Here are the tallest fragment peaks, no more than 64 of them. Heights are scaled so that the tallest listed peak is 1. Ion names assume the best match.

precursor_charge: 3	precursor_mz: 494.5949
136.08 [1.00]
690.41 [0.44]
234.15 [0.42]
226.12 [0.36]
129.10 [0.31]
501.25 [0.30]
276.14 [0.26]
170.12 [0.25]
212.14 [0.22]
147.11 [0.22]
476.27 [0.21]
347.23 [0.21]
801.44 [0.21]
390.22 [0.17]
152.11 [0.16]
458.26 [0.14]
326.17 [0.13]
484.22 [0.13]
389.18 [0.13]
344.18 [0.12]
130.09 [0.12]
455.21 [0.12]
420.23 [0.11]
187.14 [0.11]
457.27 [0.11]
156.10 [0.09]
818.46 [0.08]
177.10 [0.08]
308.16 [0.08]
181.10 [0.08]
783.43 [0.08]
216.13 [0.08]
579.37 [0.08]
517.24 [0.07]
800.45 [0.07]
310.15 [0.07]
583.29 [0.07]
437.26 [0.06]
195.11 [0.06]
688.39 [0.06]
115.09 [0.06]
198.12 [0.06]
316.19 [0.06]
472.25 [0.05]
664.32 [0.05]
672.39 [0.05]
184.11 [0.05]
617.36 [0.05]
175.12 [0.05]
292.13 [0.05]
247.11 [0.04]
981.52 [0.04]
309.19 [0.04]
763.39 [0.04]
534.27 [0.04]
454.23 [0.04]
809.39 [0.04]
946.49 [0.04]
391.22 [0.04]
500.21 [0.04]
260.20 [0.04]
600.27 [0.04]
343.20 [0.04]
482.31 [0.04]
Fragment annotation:
- y1 +K, 147.11
- y2 +S, 234.15
- y3 +L, 347.23
- y4 +E, 476.27
- y5 +K(hib), 690.41
- y6 +Q, 818.46
- y7 +Y, 981.52
- b2 +KM(ox), 276.14
- b4 +PQ, 501.25
- b5 +Y, 664.32
- y1-18, 129.10
- y1-17, 130.09
- y2-18, 216.13
- y4-18, 458.26
- y5-18, 672.39
- y6-18, 800.45
- y6-17, 801.44
- b2-64, 212.14
- b3-64, 309.19
- b4-17, 484.22
- int. PQ-28, 198.12
- int. PQ, 226.12
- int. QY, 292.13
- int. K(hib)E-28, 316.19
- int. K(hib)E-18, 326.17
- int. QK(hib), 343.20
- int. K(hib)E, 344.18
- int. PQY, 389.18
- int. K(hib)EL, 457.27
- int. PQYQ, 517.24
- imm Y, 136.08
Rank 1: KM(ox)PQYQK(hib)ELSK [90%]
Formula: C65H108N16O21S | Bonds covered: 8 of 10 | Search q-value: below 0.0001 | Protein match: Syntaxin-binding protein 1 (Stxbp1, O08599) | Protein's organism: Mus musculus | Observed mass: 1480.763 Da | Order not fixed by the main ion series: K1-M2, P3-Q4

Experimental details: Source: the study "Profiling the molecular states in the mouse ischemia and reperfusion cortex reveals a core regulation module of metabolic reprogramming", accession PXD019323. The origin of the sample is Mus musculus. Proteolysis was carried out with trypsin. Recorded with HCD fragmentation (instrument: Q Exactive Plus).